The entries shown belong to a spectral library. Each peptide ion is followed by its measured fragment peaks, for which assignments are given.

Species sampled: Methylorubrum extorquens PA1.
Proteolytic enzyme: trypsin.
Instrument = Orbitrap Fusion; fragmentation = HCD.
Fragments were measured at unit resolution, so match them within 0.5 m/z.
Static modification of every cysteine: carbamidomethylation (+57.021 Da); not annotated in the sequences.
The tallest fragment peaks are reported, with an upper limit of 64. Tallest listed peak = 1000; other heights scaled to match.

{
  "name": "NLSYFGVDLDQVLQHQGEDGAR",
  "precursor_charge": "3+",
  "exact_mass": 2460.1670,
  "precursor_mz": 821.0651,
  "mz": [129.05,136.11,143.29,155.18,159.15,175.12,200.18,212.32,223.08,228.19,283.27,297.14,418.04,435.13,525.13,572.76,574.48,576.26,590.53,596.61,620.94,656.59,659.40,660.79,687.36,688.95,696.11,698.48,699.20,727.27,732.62,737.17,738.06,753.47,761.05,770.68,776.25,784.93,812.38,825.54,840.98,895.73,916.86,919.09,957.94,961.17,991.08,992.62,997.59,1012.43,1035.44,1044.52,1045.28,1065.89,1074.03,1094.58,1097.43,1100.80,1117.84,1118.50,1179.44,1206.27,1223.67,1252.70],
  "intensity": [93,142,114,134,87,87,376,88,95,378,119,174,131,109,99,166,91,123,106,92,1000,110,94,173,152,104,89,98,122,236,125,95,102,90,94,86,87,90,113,107,125,88,131,332,218,88,90,441,124,111,93,141,88,117,97,92,97,116,341,107,129,91,105,132],
  "assignment": ["","Imm-Y","","","","y(1)","a(2)","","","b(2)","","","","","","","","","","","","","","","","","","","","y(13)++","y(7)","","","","","","","","","","y(15)++","","","y(17)++","b(17)++","","","y(18)++","y(9)","","","","","","y(19)++","","","","y(20)++","","","","","b(11)"]
}
Certainty: confident